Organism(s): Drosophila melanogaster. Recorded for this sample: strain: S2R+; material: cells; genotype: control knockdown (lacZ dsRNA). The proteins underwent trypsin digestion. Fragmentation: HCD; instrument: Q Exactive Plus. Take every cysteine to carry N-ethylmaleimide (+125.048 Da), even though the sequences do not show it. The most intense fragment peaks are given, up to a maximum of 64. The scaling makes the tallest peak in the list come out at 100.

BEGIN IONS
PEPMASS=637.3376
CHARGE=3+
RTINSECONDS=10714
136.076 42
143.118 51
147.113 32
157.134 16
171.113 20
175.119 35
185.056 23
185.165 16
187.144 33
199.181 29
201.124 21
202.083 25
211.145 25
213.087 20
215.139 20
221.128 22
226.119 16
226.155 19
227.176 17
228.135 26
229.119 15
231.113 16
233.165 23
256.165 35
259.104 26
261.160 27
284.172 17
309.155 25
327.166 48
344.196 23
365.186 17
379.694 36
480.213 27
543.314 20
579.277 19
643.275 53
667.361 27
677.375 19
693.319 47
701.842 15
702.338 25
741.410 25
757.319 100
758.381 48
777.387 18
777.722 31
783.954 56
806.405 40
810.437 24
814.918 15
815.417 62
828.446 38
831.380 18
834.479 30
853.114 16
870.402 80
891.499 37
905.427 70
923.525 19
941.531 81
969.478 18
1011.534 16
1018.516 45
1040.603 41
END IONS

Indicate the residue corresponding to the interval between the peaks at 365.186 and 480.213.
The difference is 115.027, which corresponds to aspartate (D), residue mass 115.027.

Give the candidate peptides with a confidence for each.
GIDIKDVSLVINYDM(ox)AK (secure)

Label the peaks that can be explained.
147.113	y1
365.186	y3
480.213	y4
643.275	y5
757.319	y6
870.402	y7
969.478	y8
171.113	b2
741.410	b7
828.446	b8
941.531	b9
1040.603	b10
201.124	y2-NH3
579.277	y5-CH4SO
693.319	y6-CH4SO
806.405	y7-CH4SO
810.437	b8-H2O
923.525	b9-H2O
143.118	a2
136.076	Y immonium